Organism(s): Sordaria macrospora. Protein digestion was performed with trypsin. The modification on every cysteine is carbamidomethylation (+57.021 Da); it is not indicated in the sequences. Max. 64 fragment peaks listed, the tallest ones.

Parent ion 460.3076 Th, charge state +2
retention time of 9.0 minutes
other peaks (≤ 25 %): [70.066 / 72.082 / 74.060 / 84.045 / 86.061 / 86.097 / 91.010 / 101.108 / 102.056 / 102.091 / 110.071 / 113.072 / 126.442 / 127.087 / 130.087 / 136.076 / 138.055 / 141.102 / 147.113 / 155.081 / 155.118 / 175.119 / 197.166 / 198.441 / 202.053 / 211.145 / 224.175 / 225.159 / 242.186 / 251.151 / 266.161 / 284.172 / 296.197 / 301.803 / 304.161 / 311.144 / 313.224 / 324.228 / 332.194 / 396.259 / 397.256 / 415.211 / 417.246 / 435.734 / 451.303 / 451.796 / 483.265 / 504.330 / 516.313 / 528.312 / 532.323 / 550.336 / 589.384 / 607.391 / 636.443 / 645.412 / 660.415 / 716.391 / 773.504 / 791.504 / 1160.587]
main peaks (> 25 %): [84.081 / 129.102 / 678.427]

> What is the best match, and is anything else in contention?
KLAPLLHK, probability 99%

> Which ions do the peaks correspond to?
imm(P) at 70.066 | imm(K-NH3) at 84.081 | imm(L/I) at 86.097 | a1 at 101.108 | imm(H) at 110.071 | y1-H2O at 129.102 | y1-NH3 at 130.087 | y1 at 147.113 | b2-H2O at 224.175 | b2-NH3 at 225.159 | b2 at 242.186 | y2-H2O at 266.161 | y2 at 284.172 | b3-NH3 at 296.197 | b3 at 313.224 | int PLL at 324.228 | y7²⁺ at 396.259 | y3 at 397.256 | prec-H2O²⁺ at 451.303 | prec-NH3²⁺ at 451.796 | y5 at 607.391 | b6 at 636.443 | y6 at 678.427 | b7 at 773.504 | y7 at 791.504

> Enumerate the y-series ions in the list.
y1, y2, y3, y5, y6 and y7.

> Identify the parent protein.
NIPSNAP domain-containing protein (SMACR_09107, A0A8S8ZKG7), residues 203 to 210.